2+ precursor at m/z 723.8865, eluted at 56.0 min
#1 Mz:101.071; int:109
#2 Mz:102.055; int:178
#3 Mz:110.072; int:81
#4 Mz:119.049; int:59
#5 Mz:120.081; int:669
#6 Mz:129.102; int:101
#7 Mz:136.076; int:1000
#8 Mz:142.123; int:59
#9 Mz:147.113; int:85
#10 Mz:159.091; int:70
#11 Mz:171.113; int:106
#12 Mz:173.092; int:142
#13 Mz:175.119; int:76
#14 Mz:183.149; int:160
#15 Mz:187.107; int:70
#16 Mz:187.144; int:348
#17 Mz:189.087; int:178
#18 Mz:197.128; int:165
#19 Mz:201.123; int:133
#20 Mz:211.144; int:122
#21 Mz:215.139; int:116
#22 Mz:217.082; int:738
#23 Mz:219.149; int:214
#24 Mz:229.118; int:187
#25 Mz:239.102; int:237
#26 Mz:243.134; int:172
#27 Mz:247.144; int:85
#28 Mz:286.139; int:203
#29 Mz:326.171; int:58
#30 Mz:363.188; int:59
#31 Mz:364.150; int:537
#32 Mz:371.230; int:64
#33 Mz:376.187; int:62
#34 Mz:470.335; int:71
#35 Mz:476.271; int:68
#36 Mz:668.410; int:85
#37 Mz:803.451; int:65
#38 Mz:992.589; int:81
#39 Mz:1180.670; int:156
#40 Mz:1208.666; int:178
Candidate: LGDILRPLNSEYG
Estimated confidence: leaning
Ions assigned:
#1 Mz:101.071; int:109; annotation:none
#2 Mz:102.055; int:178; annotation:imm. E
#3 Mz:110.072; int:81; annotation:none
#4 Mz:119.049; int:59; annotation:none
#5 Mz:120.081; int:669; annotation:none
#6 Mz:129.102; int:101; annotation:none
#7 Mz:136.076; int:1000; annotation:imm. Y
#8 Mz:142.123; int:59; annotation:none
#9 Mz:147.113; int:85; annotation:none
#10 Mz:159.091; int:70; annotation:none
#11 Mz:171.113; int:106; annotation:b2
#12 Mz:173.092; int:142; annotation:none
#13 Mz:175.119; int:76; annotation:none
#14 Mz:183.149; int:160; annotation:none
#15 Mz:187.107; int:70; annotation:none
#16 Mz:187.144; int:348; annotation:none
#17 Mz:189.087; int:178; annotation:none
#18 Mz:197.128; int:165; annotation:none
#19 Mz:201.123; int:133; annotation:none
#20 Mz:211.144; int:122; annotation:none
#21 Mz:215.139; int:116; annotation:none
#22 Mz:217.082; int:738; annotation:none
#23 Mz:219.149; int:214; annotation:none
#24 Mz:229.118; int:187; annotation:none
#25 Mz:239.102; int:237; annotation:y2
#26 Mz:243.134; int:172; annotation:none
#27 Mz:247.144; int:85; annotation:none
#28 Mz:286.139; int:203; annotation:b3
#29 Mz:326.171; int:58; annotation:none
#30 Mz:363.188; int:59; annotation:none
#31 Mz:364.150; int:537; annotation:none
#32 Mz:371.230; int:64; annotation:none
#33 Mz:376.187; int:62; annotation:none
#34 Mz:470.335; int:71; annotation:none
#35 Mz:476.271; int:68; annotation:none
#36 Mz:668.410; int:85; annotation:b6
#37 Mz:803.451; int:65; annotation:none
#38 Mz:992.589; int:81; annotation:b9
#39 Mz:1180.670; int:156; annotation:a11
#40 Mz:1208.666; int:178; annotation:b11

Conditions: Species sampled: Synechococcus elongatus PCC 7942 = FACHB-805. Experimental condition: strain: PCC 7942; material: isolated thylakoid membranes; genotype: wild type; medium: BG11; treatment: growth light (40 µmol photons m-2 s-1); time: 14 days. Proteolysis: trypsin. The data come from Q Exactive.